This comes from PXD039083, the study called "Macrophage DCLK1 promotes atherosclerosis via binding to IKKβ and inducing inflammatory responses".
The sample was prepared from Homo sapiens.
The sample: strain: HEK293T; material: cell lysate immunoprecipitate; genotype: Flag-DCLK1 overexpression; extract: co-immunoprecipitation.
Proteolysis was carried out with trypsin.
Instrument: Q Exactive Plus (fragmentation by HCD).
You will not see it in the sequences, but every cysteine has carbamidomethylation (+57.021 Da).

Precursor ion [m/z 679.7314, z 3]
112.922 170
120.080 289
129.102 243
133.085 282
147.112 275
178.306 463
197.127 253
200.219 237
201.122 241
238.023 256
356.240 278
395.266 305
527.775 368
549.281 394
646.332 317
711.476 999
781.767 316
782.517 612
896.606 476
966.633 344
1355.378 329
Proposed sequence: AKEM[Oxidation]GLPVGTAAIAPIIAAVK (0.90)
Modifications: oxidation on M4 | Source protein: Zinc phosphodiesterase ELAC protein 2 (ELAC2, Q9BQ52) | Protein's organism: Homo sapiens | Stretches of unproven order: A1-L6, P7-A11, A12-I13, P15-V20
Ion assignments: 711.476 = y7, 782.517 = y8, 527.775 = b11-NH3^2, 966.633 = y10, 646.332 = b6, 395.266 = internal IAPI, 356.240 = y7^2, 147.112 = y1, 197.127 = internal PV, 129.102 = y1-H2O